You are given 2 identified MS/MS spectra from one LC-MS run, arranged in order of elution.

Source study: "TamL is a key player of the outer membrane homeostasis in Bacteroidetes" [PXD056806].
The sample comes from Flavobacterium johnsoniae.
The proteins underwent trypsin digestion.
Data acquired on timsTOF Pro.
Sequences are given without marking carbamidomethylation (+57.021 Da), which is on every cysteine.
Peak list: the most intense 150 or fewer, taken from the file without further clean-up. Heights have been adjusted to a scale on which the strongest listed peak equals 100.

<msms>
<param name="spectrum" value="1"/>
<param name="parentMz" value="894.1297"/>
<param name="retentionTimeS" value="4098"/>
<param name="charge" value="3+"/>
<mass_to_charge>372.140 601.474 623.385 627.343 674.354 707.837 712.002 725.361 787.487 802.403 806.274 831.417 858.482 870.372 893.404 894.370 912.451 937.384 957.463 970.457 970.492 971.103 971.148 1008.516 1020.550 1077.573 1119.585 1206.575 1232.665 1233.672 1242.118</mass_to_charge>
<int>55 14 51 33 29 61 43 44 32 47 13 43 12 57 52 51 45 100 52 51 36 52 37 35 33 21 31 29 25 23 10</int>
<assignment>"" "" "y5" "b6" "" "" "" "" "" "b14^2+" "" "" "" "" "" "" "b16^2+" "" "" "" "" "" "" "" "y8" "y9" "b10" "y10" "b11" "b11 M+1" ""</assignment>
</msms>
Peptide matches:
#1 IIQQGSHNQLINQEGYYASLYLK (0.90)
Molecular formula: C121H186N32O37
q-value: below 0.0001

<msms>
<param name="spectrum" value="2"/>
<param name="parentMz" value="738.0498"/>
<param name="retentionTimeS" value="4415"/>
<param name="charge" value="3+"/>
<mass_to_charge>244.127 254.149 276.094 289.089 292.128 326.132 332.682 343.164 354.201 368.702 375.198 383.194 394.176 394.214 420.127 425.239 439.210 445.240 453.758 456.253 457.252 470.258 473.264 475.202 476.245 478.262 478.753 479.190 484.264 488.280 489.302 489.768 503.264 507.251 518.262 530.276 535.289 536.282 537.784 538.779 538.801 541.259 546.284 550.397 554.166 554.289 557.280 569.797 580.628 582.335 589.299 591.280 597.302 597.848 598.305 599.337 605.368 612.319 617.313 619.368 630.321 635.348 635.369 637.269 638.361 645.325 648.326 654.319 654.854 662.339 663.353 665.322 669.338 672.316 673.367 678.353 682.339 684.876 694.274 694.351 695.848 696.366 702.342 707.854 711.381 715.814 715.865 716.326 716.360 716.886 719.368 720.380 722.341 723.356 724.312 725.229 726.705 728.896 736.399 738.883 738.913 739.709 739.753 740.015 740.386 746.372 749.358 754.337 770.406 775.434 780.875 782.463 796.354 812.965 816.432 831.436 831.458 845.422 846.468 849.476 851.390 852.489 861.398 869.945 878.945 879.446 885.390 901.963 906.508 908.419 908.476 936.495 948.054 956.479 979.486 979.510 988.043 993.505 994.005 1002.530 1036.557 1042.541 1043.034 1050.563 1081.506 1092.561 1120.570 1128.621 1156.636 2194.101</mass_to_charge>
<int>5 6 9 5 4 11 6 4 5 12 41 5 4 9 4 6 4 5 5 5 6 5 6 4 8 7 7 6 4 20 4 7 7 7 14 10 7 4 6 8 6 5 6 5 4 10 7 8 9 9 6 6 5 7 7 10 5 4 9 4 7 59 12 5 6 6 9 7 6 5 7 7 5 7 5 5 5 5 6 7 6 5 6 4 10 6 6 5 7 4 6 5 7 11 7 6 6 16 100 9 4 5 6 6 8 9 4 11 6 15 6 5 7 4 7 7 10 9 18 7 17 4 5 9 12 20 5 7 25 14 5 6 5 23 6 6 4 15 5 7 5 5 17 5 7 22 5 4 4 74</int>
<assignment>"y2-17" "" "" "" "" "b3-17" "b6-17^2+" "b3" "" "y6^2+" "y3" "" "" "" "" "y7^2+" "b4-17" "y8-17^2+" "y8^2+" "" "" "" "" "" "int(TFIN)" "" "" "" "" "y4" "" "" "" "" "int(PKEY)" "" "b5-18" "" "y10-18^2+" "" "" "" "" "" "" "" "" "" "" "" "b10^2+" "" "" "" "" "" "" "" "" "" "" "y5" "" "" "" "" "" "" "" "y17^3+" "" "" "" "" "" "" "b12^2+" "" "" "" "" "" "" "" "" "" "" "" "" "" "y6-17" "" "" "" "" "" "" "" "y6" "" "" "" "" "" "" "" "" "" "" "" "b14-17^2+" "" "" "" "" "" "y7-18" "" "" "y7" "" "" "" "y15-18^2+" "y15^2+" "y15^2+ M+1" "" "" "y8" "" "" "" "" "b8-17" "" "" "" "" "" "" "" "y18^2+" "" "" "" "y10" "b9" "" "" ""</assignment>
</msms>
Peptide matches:
#1 QVDLPKEYFGEGITFINNK (0.99)
Molecular formula: C102H154N24O31
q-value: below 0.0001